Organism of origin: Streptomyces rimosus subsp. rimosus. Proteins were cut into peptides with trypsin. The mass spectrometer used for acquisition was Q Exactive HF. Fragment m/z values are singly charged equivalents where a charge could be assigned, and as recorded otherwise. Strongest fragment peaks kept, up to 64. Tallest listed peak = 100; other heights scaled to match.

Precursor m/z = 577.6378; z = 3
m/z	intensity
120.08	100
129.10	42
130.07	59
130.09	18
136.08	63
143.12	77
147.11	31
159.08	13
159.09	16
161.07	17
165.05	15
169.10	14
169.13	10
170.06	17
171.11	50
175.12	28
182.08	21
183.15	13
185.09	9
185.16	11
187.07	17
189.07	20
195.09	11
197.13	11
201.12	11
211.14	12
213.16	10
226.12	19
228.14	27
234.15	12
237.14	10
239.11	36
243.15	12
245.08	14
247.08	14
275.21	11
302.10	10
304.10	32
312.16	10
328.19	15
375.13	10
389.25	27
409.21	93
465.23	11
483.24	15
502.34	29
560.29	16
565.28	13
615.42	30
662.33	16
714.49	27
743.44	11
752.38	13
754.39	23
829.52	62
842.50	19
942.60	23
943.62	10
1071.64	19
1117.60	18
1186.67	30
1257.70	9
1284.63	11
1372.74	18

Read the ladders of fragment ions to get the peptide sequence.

The precursor ion (m/z 577.6378, charge 3+) has a neutral mass of 1729.892 Da.

With water plus a proton (19.018) as the starting point, the y ladder from the C-terminus reads:
y1 147.11: +128.09 = K
y2 275.21: +128.10 = K
y3 389.25: +114.04 = N
y4 502.34: +113.09 = L/I
y5 615.42: +113.08 = L/I
y6 714.49: +99.07 = V
y7 829.52: +115.03 = D
y8 942.60: +113.08 = L/I
y9 1071.64: +129.04 = E
y10 1186.67: +115.03 = D
y? 1372.74: +186.07 = a gap (could be W, or A + D, or E + G, in either order)
The gap from the last y ion to the whole peptide (MH+) is 358.16, which corresponds to a gap that this step does not resolve

Start at 1.007 (a proton) and follow the b series from the N-terminus:
b2 171.11: +170.10 = a gap (could be A + V, or G + L/I, in either order)
b3 228.14: +57.03 = G

Joining the ladders at b 228.14 and y 1372.74: 131.03 = M

These steps get as far as [170.10 Da]GM[186.07 Da]DELDVLLNKK, leaving the gaps open. L = Leu or Ile.

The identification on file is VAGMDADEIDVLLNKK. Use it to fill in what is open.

170.10: VA, 170.106 by calculation
186.07: DA, 186.064 by calculation
Its calculated mass is 1729.892 Da, and the precursor gives 1729.892.

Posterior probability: 99%
Peak identities: a2 (143.12), y7 (829.52), b2 (171.11), y1-18 (129.10), int. GMD (304.10), y1 (147.11), y5 (615.42), y10 (1186.67), y4 (502.34), y3 (389.25), y6 (714.49), b3 (228.14), y8 (942.60), y9 (1071.64), y1-17 (130.09), y12 (1372.74), int. IDV (328.19), y2 (275.21), int. DAD (302.10), int. AGMD (375.13)